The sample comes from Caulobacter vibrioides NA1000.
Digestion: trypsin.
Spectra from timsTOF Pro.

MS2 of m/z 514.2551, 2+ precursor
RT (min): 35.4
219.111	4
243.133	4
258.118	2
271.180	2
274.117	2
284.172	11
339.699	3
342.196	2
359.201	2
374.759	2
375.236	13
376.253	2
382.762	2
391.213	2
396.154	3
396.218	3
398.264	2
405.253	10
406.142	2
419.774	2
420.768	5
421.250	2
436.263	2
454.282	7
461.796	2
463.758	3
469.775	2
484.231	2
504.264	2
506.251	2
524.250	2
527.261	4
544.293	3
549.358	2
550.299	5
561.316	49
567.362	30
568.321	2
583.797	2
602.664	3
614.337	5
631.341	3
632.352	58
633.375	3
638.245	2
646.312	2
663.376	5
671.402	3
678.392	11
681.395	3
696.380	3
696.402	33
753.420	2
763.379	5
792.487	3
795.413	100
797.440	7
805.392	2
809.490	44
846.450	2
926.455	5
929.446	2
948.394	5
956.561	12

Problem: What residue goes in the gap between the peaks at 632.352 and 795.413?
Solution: The gap equals 163.061 and corresponds to tyrosine (Y), which has a residue mass of 163.063.

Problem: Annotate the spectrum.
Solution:
375.236 y(3) +SIR
561.316 y(4) +W
632.352 y(5) +A
795.413 y(6) +Y
926.455 y(7) +M
396.154 b(3) +TMY
271.180 y(2)-NH3
544.293 y(4)-NH3
614.337 y(5)-H2O
274.117 WS internal

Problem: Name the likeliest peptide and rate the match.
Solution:
1) TMYAWSIR, confident, 99%
Likely also present: AFLELGLHK (2+), giving b(2) 219.111, y(2) 284.172, y(5) 567.362, b(6) 631.341, y(6) 696.402, y(7) 809.490, y(8) 956.561